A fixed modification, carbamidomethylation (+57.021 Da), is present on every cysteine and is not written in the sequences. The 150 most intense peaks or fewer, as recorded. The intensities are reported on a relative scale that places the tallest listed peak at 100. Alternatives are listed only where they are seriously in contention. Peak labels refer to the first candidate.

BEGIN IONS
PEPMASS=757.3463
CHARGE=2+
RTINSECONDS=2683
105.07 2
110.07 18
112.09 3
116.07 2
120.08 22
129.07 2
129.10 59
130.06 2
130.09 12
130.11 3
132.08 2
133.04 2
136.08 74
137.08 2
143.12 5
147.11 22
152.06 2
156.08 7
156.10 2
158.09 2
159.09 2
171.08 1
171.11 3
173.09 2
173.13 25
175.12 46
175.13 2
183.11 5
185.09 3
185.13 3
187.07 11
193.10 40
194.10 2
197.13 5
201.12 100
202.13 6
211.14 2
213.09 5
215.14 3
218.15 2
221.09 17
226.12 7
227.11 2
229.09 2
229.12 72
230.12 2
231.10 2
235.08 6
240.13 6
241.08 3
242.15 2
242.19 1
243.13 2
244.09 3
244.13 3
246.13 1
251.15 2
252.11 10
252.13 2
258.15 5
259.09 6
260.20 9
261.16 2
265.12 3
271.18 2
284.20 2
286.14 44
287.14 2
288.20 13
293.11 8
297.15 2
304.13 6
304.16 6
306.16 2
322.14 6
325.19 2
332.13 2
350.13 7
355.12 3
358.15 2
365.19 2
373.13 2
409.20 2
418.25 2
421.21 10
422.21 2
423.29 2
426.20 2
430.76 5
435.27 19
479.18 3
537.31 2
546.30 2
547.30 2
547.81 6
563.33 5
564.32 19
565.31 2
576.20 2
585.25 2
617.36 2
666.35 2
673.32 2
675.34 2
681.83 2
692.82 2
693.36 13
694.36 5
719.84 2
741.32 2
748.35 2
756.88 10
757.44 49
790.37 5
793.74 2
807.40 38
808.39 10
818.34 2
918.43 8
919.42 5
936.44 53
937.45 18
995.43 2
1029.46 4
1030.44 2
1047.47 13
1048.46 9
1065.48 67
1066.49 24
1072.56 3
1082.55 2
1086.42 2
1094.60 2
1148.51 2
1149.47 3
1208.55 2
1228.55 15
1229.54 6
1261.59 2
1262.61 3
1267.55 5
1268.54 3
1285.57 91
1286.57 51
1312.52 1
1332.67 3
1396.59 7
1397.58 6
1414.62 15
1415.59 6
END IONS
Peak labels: 201.12 a2; 1285.57 y10; 136.08 Imm-Y; 229.12 b2; 1065.48 y8; 936.44 y7; 1286.57 y10 13C; 175.12 y1; 286.14 b3; 193.10 internal GY-CO; 807.40 y6; 1066.49 y8 13C; 120.08 Imm-F; 435.27 y3; 564.32 y4; 937.45 y7 13C; 221.09 internal GY; 1228.55 y9; 1414.62 y11; 288.20 y2; 693.36 y5; 1047.47 y8-H2O; 187.07 internal EG; 918.43 y7-H2O; 293.11 internal YE; 350.13 internal EGY; 1396.59 y11-H2O; 259.09 internal EE; 1397.58 y11-H2O 13C; 202.13 a2 13C; 258.15 a3; 790.37 y6-NH3; 694.36 y5 13C; 919.42 y7-H2O 13C; 1267.55 y10-H2O; 244.09 internal EN; 265.12 internal YE-CO; 112.09 Imm-R-NH3; 479.18 internal EGYE; 355.12 internal EEN-H2O; 241.08 internal EE-H2O; 230.12 b2 13C; 332.13 internal EGY-H2O; 158.09 y1-NH3; 373.13 internal EEN; 137.08 Imm-Y 13C; 748.35 parent-H2O++; 287.14 b3 13C; 675.34 y5-H2O; 194.10 internal GY-CO 13C; 546.30 y4-H2O; 261.16 internal FL; 418.25 y3-NH3; 231.10 internal EE-CO; 271.18 y2-NH3
Possible peptides: {"VEGYEENEEFLR": "99%"}
Elemental formula: C66H96N16O25 | Calculated mass: 1512.6733 Da | Explained intensity: 68% | Bond coverage: 11 of 11 | Protein: Multifunctional methyltransferase subunit TRM112-like protein (TRMT112, Q9UI30) | Location: 71-82 | Protein's organism: Homo sapiens

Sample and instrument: Organism(s): Homo sapiens. The sample: clinical group: rheumatoid arthritis; material: CD4+ T cells; treatment: tocilizumab; time: 4 months; method: LC-MS/MS Q Exactive. Fragmentation type: HCD.